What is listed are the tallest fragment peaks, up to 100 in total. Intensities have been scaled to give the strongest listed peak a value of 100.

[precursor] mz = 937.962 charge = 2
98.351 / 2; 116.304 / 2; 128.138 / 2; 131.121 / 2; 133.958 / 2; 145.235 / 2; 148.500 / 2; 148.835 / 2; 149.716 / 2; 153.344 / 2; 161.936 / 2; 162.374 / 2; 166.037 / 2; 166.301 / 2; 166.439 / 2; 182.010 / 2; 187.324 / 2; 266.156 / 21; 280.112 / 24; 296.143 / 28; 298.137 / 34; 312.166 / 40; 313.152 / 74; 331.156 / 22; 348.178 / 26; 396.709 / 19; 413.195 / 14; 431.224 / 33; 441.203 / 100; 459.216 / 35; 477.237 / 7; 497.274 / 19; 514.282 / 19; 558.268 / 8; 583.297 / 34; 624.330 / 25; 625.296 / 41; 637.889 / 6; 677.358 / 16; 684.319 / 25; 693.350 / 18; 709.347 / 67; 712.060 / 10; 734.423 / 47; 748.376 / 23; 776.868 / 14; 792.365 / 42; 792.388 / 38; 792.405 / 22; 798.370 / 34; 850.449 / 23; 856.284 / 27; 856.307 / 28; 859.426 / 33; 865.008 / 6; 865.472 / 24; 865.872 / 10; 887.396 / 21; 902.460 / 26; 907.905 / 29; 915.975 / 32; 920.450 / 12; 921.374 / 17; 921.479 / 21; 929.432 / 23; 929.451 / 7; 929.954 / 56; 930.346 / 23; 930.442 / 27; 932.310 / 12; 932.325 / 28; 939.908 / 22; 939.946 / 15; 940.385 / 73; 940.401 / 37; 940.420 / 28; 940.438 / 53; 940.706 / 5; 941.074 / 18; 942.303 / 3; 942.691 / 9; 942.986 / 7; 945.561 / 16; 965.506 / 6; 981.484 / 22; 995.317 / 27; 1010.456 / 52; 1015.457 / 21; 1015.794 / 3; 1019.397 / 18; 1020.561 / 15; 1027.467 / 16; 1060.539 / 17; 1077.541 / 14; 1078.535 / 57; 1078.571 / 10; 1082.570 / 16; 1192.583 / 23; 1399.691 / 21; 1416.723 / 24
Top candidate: not identified
Measured neutral mass: 1873.909 Da

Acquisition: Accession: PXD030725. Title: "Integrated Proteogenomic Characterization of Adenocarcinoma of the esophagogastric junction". Sample species: Homo sapiens. Sample details: material: esophagogastric junction tissue. The sample was digested using trypsin. Spectrometer: autoflex.